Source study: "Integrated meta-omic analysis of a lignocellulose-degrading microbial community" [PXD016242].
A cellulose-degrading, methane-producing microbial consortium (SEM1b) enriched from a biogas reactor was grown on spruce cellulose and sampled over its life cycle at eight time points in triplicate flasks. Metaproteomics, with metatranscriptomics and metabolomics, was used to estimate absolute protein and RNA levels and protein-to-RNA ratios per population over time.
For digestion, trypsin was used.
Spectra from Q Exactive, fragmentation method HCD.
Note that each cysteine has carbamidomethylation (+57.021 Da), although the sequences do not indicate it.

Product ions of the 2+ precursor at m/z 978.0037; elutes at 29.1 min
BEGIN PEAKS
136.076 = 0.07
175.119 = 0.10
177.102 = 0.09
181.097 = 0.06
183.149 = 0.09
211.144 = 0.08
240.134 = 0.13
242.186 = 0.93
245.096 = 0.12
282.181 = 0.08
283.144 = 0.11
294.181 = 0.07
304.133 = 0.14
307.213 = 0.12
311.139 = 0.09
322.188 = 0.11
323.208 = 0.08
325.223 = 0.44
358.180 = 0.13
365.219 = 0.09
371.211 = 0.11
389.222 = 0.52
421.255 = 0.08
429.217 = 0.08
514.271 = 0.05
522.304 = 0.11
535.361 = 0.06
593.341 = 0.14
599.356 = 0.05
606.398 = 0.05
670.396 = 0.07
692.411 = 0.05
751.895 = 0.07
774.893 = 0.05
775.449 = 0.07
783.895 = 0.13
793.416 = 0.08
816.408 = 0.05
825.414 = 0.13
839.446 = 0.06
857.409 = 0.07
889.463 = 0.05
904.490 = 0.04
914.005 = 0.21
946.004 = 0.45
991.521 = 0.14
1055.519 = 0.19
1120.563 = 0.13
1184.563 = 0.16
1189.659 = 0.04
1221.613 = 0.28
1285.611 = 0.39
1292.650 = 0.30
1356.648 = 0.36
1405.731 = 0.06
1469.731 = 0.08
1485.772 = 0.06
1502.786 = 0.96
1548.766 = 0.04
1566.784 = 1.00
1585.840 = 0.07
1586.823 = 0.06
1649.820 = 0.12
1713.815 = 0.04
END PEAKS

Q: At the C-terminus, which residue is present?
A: Arginine, R.

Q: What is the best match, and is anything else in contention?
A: LKM[Oxidation]PLATESEM[Oxidation]VATVFR (secure)

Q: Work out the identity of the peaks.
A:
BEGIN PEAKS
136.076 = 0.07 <unknown>
175.119 = 0.10 <y1>
177.102 = 0.09 <unknown>
181.097 = 0.06 <unknown>
183.149 = 0.09 <int. PL-CO>
211.144 = 0.08 <int. PL>
240.134 = 0.13 <unknown>
242.186 = 0.93 <b2>
245.096 = 0.12 <int. M[Oxidation]P>
282.181 = 0.08 <int. PLA>
283.144 = 0.11 <unknown>
294.181 = 0.07 <unknown>
304.133 = 0.14 <unknown>
307.213 = 0.12 <unknown>
311.139 = 0.09 <unknown>
322.188 = 0.11 <y2>
323.208 = 0.08 <unknown>
325.223 = 0.44 <b3-CH4SO>
358.180 = 0.13 <int. M[Oxidation]PL>
365.219 = 0.09 <unknown>
371.211 = 0.11 <b3-H2O>
389.222 = 0.52 <b3>
421.255 = 0.08 <y3>
429.217 = 0.08 <int. M[Oxidation]PLA>
514.271 = 0.05 <unknown>
522.304 = 0.11 <y4>
535.361 = 0.06 <b5-CH4SO>
593.341 = 0.14 <y5>
599.356 = 0.05 <b5>
606.398 = 0.05 <b6-CH4SO>
670.396 = 0.07 <b6>
692.411 = 0.05 <y6>
751.895 = 0.07 <y14-CH4SO 2+>
774.893 = 0.05 <y14-H2O 2+>
775.449 = 0.07 <y7-CH4SO>
783.895 = 0.13 <y14 2+>
793.416 = 0.08 <unknown>
816.408 = 0.05 <unknown>
825.414 = 0.13 <y15-CH4SO 2+>
839.446 = 0.06 <y7>
857.409 = 0.07 <y15 2+>
889.463 = 0.05 <unknown>
904.490 = 0.04 <y8-CH4SO>
914.005 = 0.21 <unknown>
946.004 = 0.45 <precursor-CH4SO 2+>
991.521 = 0.14 <y9-CH4SO>
1055.519 = 0.19 <y9>
1120.563 = 0.13 <y10-CH4SO>
1184.563 = 0.16 <y10>
1189.659 = 0.04 <unknown>
1221.613 = 0.28 <y11-CH4SO>
1285.611 = 0.39 <y11>
1292.650 = 0.30 <y12-CH4SO>
1356.648 = 0.36 <y12>
1405.731 = 0.06 <y13-CH4SO>
1469.731 = 0.08 <y13>
1485.772 = 0.06 <unknown>
1502.786 = 0.96 <y14-CH4SO>
1548.766 = 0.04 <y14-H2O>
1566.784 = 1.00 <y14>
1585.840 = 0.07 <unknown>
1586.823 = 0.06 <unknown>
1649.820 = 0.12 <y15-CH4SO>
1713.815 = 0.04 <y15>
END PEAKS